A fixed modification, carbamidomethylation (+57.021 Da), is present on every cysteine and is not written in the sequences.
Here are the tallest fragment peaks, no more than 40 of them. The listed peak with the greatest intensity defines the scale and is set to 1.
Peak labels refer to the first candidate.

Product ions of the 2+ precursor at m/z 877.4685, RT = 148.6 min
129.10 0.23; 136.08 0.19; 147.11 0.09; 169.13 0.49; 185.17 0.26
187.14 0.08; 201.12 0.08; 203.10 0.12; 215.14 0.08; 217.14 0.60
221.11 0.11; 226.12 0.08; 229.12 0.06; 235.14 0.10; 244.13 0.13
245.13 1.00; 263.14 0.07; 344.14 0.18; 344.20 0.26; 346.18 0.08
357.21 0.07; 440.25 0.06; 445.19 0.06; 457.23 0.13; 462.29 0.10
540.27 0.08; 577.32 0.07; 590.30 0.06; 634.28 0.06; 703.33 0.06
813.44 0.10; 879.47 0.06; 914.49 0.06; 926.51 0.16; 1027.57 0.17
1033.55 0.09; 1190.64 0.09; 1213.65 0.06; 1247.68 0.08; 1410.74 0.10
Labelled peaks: 136.08 [immonium Y], 187.14 [internal-TI-CO], 201.12 [internal-ID-CO], 203.10 [y(2)-H2O], 215.14 [internal-TI], 217.14 [a(2)], 221.11 [y(2)], 229.12 [internal-ID], 235.14 [internal-VY-CO], 244.13 [internal-DK], 245.13 [b(2)], 263.14 [internal-VY], 344.14 [internal-IDD], 344.20 [b(3)], 357.21 [internal-IDK], 457.23 [internal-IDDL], 462.29 [y(4)], 577.32 [y(5)], 590.30 [b(5)-H2O], 1033.55 [y(9)], 1247.68 [y(11)], 1410.74 [y(12)]
Best candidate: LMVYTIDDLIDKLTT
ID confidence: 0.99
Elemental formula: C79H132N16O26S; Calculated monoisotopic mass: 1752.9219 Da; Error: +0.3 ppm; Cleavages seen: 7 of 14; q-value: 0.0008; Termini: one end was not made by the enzyme; Order not fixed by the main ion series: L1-M2, T5-I6, D7-I10, K12-L13

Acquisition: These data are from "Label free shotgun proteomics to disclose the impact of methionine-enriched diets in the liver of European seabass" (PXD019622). Sample organism: Dicentrarchus labrax. Recorded for this sample: material: liver; time: 85 days of feeding. Enzymatic digestion was performed using trypsin. The experiment used Q Exactive as its mass spectrometer.